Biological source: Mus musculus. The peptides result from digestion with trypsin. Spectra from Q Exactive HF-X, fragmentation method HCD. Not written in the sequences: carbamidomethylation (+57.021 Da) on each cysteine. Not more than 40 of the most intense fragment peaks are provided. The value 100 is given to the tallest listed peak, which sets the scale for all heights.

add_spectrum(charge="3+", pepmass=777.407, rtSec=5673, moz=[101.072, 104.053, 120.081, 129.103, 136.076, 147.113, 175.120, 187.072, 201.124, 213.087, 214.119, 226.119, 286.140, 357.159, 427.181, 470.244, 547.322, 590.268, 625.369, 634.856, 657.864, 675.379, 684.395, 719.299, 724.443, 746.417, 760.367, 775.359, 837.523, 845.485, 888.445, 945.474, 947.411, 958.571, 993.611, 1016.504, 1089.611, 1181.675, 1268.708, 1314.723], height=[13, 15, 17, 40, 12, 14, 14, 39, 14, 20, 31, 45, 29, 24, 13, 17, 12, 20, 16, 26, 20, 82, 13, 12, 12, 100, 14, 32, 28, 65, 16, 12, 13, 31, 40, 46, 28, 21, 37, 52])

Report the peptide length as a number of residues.
22 residues long.

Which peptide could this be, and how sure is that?
  CKVAMANIQPQMLVAGATSIAR (98%)

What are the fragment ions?
101.072	imm. Q
104.053	imm. M
175.120	y1
201.124	SI internal
226.119	QP internal
357.159	PQM internal
470.244	PQML internal
547.322	y5
657.864	y13++
675.379	y7
746.417	y8
775.359	b7
845.485	y9
888.445	b8
958.571	y10
1016.504	b9
1089.611	y11
1314.723	y13

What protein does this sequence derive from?
Vinculin (Vcl, Q64727), residues 737 to 758.

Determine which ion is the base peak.
Ion: y8. m/z: 746.417. Corresponds to the last 8 residues (AGATSIAR), charge 1+.